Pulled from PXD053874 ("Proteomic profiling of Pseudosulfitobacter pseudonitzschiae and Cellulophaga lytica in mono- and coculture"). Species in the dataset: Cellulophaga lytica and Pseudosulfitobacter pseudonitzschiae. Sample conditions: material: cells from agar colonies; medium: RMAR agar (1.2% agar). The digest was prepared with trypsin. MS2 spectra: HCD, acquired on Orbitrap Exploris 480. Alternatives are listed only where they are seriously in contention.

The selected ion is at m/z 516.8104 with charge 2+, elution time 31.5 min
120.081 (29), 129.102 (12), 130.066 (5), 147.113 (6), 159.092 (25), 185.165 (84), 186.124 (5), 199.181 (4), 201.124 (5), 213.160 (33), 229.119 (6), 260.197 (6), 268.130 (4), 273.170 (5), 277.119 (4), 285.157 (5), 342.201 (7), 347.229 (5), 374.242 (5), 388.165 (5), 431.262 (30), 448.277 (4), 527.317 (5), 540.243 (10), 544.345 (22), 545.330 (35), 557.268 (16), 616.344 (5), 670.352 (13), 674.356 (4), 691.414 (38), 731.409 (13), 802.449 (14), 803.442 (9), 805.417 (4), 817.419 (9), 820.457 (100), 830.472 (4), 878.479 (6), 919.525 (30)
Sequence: IVEFIGNLK - near certain
Modifications: none; Chemical formula: C49H81N11O13; Calculated mass: 1031.6015 Da; Error: +4.6 ppm; Cleavages seen: 8 of 8; Order taken from the database: none
Peak assignments:
120.081 29 imm. F
129.102 12 y1-H2O
130.066 5 ?
147.113 6 y1
159.092 25 ?
185.165 84 a2
186.124 5 ?
199.181 4 ?
201.124 5 internal-VE-CO
213.160 33 b2
229.119 6 internal-VE
260.197 6 y2
268.130 4 ?
273.170 5 ?
277.119 4 internal-EF
285.157 5 internal-IGN
342.201 7 b3
347.229 5 ?
374.242 5 y3
388.165 5 ?
431.262 30 y4
448.277 4 ?
527.317 5 y5-NH3
540.243 10 ?
544.345 22 y5
545.330 35 ?
557.268 16 ?
616.344 5 ?
670.352 13 ?
674.356 4 ?
691.414 38 y6
731.409 13 ?
802.449 14 y7-H2O
803.442 9 ?
805.417 4 ?
817.419 9 ?
820.457 100 y7
830.472 4 ?
878.479 6 ?
919.525 30 y8